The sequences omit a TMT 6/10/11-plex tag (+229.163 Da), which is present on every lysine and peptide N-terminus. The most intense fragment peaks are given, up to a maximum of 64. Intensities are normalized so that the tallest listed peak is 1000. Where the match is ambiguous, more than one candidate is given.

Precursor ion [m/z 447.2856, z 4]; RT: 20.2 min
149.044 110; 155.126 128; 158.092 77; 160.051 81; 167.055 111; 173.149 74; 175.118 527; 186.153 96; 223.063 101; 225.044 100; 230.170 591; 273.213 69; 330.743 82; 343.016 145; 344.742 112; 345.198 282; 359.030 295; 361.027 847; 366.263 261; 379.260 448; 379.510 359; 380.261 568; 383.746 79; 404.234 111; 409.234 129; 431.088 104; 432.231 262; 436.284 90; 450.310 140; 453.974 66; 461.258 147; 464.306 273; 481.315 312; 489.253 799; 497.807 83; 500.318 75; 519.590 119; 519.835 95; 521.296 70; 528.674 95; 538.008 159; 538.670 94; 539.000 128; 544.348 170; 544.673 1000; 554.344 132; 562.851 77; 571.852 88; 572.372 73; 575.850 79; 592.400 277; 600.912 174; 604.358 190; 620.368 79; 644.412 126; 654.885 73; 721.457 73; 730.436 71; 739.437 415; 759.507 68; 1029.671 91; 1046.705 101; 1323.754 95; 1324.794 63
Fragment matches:
175.118 y1
600.912 y6(2+)
481.315 y9(3+)
345.198 b1
432.231 b2
489.253 b3
500.318 b8(3+)
538.008 b9(3+)
158.092 y1-NH3
592.400 y6-NH3(2+)
404.234 a2
461.258 a3
230.170 tag ion
Interpretation: DSGPPTKKIR
Match confidence: 0.99
Mods: only the fixed ones | Formula: C71[13C]12H143N18[15N]3O21 | Calculated monoisotopic mass: 1785.1081 Da | Error: +2.9 ppm | Explained intensity: 31% | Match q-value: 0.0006 | Organism: Homo sapiens | Precursor neutral mass: 1785.113 Da | Stretches of unproven order: P5-K8

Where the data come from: Species listed for the study: Homo sapiens and Rattus norvegicus. The protease here was Arg-C. Note that the data were acquired on Orbitrap Fusion Lumos with HCD fragmentation.